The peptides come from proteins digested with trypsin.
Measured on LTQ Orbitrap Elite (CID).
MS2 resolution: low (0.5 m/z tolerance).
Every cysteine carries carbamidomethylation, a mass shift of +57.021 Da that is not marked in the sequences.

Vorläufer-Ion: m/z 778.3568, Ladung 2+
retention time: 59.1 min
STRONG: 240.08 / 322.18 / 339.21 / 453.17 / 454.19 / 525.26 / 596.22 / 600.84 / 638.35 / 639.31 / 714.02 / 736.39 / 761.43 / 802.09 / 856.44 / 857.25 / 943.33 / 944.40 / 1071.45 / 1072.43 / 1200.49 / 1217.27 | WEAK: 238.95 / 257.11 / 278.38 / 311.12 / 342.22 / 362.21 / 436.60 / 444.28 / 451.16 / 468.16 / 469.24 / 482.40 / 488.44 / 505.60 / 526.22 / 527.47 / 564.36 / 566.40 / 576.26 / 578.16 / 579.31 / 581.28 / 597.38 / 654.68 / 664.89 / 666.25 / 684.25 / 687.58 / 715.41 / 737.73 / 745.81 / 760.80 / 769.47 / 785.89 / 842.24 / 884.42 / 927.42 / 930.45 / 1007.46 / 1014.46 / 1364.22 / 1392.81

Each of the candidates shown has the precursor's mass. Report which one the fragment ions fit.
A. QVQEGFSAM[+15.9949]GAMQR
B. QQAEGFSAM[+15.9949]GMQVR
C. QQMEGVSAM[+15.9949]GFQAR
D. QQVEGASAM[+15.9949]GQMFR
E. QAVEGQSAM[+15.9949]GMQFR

Option: D; peptide: QQVEGASAM[+15.9949]GQMFR. b and y ions that find a matching peak: 7 for A, 3 for B, 4 for C, 12 for D and 8 for E.

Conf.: 90%
Other possibilities: QQVEGASAMGQM[+15.9949]FR (confidence 10%)
Interpreted peaks, assuming the first:
y7: 856.44
b3-17: 339.21
b5-17: 525.26
y5: 638.35
y10: 1071.45
y8: 943.33
y2: 322.18
y8 isotope: 944.40
y3: 453.17
y7 isotope: 857.25
y10 isotope: 1072.43
y11: 1200.49
b2-17: 240.08
y11^2+: 600.84
b6-17: 596.22
parent-18^2+: 769.47
b4-17: 468.16
y9: 1014.46
b5-17 isotope: 526.22
y4: 581.28
b2: 257.11